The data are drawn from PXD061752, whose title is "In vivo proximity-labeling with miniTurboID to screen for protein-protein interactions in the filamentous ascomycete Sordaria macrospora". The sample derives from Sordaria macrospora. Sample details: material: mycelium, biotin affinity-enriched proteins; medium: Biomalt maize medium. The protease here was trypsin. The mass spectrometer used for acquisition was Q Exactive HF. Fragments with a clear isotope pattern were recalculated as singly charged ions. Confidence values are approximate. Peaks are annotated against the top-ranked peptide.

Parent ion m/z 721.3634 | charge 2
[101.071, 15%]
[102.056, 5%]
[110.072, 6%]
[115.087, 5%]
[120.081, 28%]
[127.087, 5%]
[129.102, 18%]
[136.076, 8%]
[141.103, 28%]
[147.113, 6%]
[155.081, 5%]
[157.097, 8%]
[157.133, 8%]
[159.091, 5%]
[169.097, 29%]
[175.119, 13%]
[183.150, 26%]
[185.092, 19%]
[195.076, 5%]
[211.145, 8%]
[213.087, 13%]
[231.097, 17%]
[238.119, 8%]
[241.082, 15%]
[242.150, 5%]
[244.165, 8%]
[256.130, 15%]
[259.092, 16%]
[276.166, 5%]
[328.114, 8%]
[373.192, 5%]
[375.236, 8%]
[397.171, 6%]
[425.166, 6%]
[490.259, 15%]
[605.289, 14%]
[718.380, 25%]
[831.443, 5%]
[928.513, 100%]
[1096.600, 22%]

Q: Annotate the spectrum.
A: {"y1 +R": 175.119, "y2 +T": 276.166, "y3 +V": 375.236, "y4 +D": 490.259, "y5 +D": 605.289, "y6 +L": 718.380, "y8 +PL": 928.513, "y10 +PA": 1096.600, "b2 +EE": 259.092, "b2-H2O": 241.082, "b3-H2O": 328.114, "b4-H2O": 425.166, "a1": 102.056, "a2": 231.097, "int(PA-CO)": 141.103, "int(SP-CO)": 157.097, "int(PA)": 169.097, "int(PL-CO)": 183.150, "int(SP)": 185.092, "int(PL)": 211.145, "int(SPA-H2O)": 238.119, "int(SPA)": 256.130}

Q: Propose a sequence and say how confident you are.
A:
* EESPAPLLDDVTR, 99%

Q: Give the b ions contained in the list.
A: b2.

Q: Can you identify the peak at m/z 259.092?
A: m/z 259.092 represents b2, namely the first 2 residues (EE), charge 1+.